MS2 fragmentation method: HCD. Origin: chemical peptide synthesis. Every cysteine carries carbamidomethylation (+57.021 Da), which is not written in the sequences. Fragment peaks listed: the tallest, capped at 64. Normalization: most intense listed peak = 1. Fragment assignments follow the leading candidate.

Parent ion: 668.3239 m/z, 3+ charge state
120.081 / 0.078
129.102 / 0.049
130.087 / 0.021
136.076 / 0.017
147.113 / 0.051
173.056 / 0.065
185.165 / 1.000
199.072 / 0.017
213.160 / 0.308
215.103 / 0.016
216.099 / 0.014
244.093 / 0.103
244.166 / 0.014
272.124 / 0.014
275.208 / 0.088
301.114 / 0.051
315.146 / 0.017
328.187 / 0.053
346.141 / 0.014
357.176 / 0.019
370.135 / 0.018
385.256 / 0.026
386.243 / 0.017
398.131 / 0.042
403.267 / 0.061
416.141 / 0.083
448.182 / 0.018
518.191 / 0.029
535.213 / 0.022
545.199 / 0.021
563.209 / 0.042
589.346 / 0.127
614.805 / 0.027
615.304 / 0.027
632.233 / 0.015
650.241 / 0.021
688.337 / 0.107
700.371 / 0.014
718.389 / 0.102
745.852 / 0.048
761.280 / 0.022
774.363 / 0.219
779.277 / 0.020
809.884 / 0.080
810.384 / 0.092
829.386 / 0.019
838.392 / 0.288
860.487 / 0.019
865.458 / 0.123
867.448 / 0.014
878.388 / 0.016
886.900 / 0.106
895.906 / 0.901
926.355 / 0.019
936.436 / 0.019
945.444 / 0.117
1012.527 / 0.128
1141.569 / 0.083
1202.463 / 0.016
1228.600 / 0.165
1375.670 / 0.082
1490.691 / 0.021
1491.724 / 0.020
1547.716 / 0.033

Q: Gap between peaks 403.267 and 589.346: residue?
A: Taking the difference yields 186.079, in agreement with tryptophan (W), residue mass 186.079.

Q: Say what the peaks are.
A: a2 at 185.165, y15^2 at 895.906, b2 at 213.160, y14^2 at 838.392, y12^2 at 774.363, y9 at 1228.600, y7 at 1012.527, y4 at 589.346, y6 at 865.458, y16^2 at 945.444, y10^2 at 688.337, y15-18^2 at 886.900, internal DGA at 244.093, y5 at 718.389, y13^2 iso1 at 810.384, y2 at 275.208, y8 at 1141.569, y10 at 1375.670, y13^2 at 809.884, imm. F at 120.081, internal DG at 173.056, y3 at 403.267, b3 at 328.187, y1 at 147.113, internal DGAG at 301.114, y1-18 at 129.102, y11^2 at 745.852, y12 at 1547.716, y9^2 iso1 at 615.304, y9^2 at 614.805, y3-18 at 385.256, y11 at 1490.691, y1-17 at 130.087, y14-18^2 at 829.386, y16-18^2 at 936.436, internal WQ at 315.146, y3-17 at 386.243, internal VD at 215.103, internal VDG at 272.124

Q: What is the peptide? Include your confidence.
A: {"LVDGAGDFSEFFEWQKK": "99%"}